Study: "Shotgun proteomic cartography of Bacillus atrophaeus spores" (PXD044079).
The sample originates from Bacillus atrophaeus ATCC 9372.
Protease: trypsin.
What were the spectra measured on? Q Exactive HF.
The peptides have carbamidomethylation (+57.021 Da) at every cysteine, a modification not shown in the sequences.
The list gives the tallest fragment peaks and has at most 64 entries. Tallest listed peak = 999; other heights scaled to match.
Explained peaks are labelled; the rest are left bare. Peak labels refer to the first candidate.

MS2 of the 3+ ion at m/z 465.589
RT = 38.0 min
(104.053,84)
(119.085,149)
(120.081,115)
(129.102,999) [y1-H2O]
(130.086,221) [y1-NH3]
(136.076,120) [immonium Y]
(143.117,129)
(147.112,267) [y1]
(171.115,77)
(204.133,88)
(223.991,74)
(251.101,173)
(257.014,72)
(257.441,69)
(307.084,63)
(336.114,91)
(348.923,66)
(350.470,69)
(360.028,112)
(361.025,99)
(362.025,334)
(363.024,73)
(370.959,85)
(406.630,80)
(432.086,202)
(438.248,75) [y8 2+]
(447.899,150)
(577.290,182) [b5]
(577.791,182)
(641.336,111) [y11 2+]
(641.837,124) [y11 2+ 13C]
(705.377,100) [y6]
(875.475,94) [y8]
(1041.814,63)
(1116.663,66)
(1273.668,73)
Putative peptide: LKDYGLDKDTVK, probability 0.90
Formula: C62H103N15O21 | Calculated monoisotopic mass: 1393.7453 Da | Intensity explained: 45% | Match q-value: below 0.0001 | From protein: Transporter involved in surfactin self-resistance (BATR1942_00890, A0ABM5LTE9) | Position in protein: 192-203 | Organism: Bacillus atrophaeus